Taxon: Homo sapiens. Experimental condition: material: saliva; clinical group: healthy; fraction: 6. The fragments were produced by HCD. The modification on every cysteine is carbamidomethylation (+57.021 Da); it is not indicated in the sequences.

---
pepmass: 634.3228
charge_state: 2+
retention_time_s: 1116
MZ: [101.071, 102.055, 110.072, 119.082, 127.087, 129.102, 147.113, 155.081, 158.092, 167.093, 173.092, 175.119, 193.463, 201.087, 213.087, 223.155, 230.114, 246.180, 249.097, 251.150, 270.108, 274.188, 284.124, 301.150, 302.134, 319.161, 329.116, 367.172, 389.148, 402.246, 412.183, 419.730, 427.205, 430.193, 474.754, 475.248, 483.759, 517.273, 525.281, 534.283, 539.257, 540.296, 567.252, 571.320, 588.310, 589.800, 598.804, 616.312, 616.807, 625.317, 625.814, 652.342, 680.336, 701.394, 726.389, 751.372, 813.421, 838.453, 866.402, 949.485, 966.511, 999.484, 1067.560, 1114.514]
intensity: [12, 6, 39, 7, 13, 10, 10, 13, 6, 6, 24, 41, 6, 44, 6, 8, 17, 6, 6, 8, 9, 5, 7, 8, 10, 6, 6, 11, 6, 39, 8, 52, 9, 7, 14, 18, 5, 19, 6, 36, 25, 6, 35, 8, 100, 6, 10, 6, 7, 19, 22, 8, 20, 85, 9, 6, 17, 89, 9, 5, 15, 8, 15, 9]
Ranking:
1) AETQHIADQVR (99%)
Modifications: none; Formula: C52H86N18O19; Theoretical neutral mass: 1266.6317 Da; Mass error: -0.5 ppm; Matched intensity: 82%; Protein: Cystatin-B (CSTB, P04080); Neutral mass: 1266.631 Da; Order taken from the database: none
Marked peaks:
101.071 immonium Q
102.055 immonium E
110.072 immonium H
158.092 y1-NH3
173.092 a2
175.119 y1
201.087 b2
223.155 HI-CO internal
230.114 TQ internal
251.150 HI internal
274.188 y2
302.134 b3
367.172 TQH internal
402.246 y3
412.183 b4-H2O
419.730 y7^2
430.193 b4
474.754 y8-H2O^2
475.248 y8-NH3^2
483.759 y8^2
517.273 y4
525.281 y9-H2O^2
534.283 y9^2
539.257 a5
567.252 b5
588.310 y5
589.800 y10-H2O^2
598.804 y10^2
625.317 precursor-H2O^2
625.814 precursor-NH3^2
652.342 a6
680.336 b6
701.394 y6
751.372 b7
838.453 y7
866.402 b8
949.485 y8-NH3
966.511 y8
1067.560 y9